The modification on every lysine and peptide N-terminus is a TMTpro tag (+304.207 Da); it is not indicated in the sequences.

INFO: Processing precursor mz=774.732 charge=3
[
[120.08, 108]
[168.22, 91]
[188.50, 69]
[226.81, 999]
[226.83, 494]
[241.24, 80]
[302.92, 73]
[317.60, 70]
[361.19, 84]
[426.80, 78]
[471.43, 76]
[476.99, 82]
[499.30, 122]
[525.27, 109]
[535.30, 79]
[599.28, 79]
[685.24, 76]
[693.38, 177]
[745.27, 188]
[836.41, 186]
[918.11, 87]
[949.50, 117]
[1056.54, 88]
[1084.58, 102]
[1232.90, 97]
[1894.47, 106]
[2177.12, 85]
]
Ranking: {"ETWDLFGITFDGHPNLR": 0.90}
PTMs: only the fixed ones | Chemical formula: C101[13C]7H157N25[15N]2O30 | Calculated monoisotopic mass: 2321.1765 Da | Share of listed intensity explained: 22% | Bond coverage: 6 of 16 | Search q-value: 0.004 | Precursor neutral mass: 2321.174 Da | Residues whose order the peaks leave open: E1-T2, W3-D4, F6-I8, T9-D11, G12-H13, P14-R17
Interpreted peaks:
[
[120.08, 108] imm(F)
[168.22, 91] ?
[188.50, 69] ?
[226.81, 999] ?
[226.83, 494] ?
[241.24, 80] ?
[302.92, 73] ?
[317.60, 70] ?
[361.19, 84] ?
[426.80, 78] ?
[471.43, 76] ?
[476.99, 82] ?
[499.30, 122] y4
[525.27, 109] ?
[535.30, 79] b2
[599.28, 79] ?
[685.24, 76] ?
[693.38, 177] y6
[745.27, 188] ?
[836.41, 186] b4
[918.11, 87] ?
[949.50, 117] b5
[1056.54, 88] y9
[1084.58, 102] ?
[1232.90, 97] ?
[1894.47, 106] ?
[2177.12, 85] ?
]

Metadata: Protease: trypsin. Data acquired on Orbitrap Fusion Lumos.